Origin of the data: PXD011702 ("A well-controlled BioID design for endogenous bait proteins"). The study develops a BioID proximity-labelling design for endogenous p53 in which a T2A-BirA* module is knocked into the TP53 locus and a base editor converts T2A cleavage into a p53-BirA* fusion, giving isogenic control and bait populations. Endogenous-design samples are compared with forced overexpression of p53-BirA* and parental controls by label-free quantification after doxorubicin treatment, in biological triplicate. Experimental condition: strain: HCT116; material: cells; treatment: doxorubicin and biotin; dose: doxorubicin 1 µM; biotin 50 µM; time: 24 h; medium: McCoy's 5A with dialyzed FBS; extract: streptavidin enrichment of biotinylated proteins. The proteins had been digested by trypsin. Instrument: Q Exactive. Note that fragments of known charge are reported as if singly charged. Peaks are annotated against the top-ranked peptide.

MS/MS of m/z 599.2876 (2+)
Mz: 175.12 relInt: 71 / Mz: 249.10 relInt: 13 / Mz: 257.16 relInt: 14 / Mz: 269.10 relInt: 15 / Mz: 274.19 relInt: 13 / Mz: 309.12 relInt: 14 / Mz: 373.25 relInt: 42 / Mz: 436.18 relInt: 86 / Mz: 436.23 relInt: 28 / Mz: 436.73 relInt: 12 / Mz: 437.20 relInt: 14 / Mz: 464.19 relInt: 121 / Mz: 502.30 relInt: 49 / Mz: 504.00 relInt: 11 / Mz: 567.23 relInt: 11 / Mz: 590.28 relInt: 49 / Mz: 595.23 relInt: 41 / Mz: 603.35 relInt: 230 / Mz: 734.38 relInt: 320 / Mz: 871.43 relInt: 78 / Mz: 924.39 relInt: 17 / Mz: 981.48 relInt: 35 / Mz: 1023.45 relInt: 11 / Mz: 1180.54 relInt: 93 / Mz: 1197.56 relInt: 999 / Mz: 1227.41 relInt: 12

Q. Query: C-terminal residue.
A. R (arginine).

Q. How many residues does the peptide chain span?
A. Peptide length = 10 residues.

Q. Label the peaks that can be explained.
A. 175.12: y1, 274.19: y2, 373.25: y3, 502.30: y4, 603.35: y5, 734.38: y6, 871.43: y7, 464.19: b4, 595.23: b5, 924.39: b8, 1023.45: b9, 257.16: y2-17, 309.12: b3-18, 567.23: a5, 590.28: parent-18^2, 1197.56: parent, 269.10: int HM

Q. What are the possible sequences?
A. {"(pyro)-QSQHMTEVVR": "99%"}

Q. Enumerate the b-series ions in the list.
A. b4, b5, b8 and b9.

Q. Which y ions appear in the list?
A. y1, y2, y3, y4, y5, y6 and y7.